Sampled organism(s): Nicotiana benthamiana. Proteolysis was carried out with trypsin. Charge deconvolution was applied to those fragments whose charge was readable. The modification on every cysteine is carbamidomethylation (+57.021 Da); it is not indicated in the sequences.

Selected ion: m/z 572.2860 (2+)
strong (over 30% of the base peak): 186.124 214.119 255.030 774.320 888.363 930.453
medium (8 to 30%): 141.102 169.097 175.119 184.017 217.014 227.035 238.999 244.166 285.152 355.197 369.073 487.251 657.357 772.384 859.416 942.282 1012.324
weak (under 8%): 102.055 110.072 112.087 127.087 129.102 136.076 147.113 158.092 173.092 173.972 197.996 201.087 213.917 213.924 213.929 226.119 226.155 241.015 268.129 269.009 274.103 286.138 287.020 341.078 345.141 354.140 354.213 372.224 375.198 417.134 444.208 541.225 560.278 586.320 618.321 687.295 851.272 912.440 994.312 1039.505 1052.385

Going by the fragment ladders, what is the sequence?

Neutral mass 1142.557 Da (precursor m/z 572.2860, 2+).

y ladder, starting at 19.018 for water plus a proton, read from the C-terminus:
y1 147.113: +128.095 = K
y2 244.166: +97.053 = P
y3 372.224: +128.058 = Q
y4 487.251: +115.027 = D
y5 586.320: +99.069 = V
y6 657.357: +71.037 = A
y7 772.384: +115.027 = D
y8 859.416: +87.032 = S
y9 930.453: +71.037 = A
Taking the last y ion from MH+ leaves 213.11 = a gap that fits G + R, or N + V (order open)

b ions read from the N-terminal end; the starting point is a proton (1.007):
b2 214.119: +213.112 = a gap that fits G + R, or N + V (order open)
b3 285.152: +71.033 = A

Reading, N- to C-terminus: <213.112>ASDAVDQPK (unresolved stretches are given as masses).

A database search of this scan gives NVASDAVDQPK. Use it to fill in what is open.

213.112: NV, 213.111 by calculation
Its calculated mass is 1142.557 Da, and the precursor gives 1142.557.

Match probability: 99%
Assignments:
mz,ion
129.102,y1-H2O
147.113,y1
186.124,a2
214.119,b2
226.119,internal-QP
226.155,y2-H2O
244.166,y2
268.129,b3-NH3
274.103,internal-ASD
285.152,b3
286.138,internal-DAV
345.141,internal-ASDA
354.213,y3-H2O
355.197,y3-NH3
372.224,y3
487.251,y4
541.225,b6-NH3
586.320,y5
657.357,y6
772.384,y7
859.416,y8
912.440,y9-H2O
930.453,y9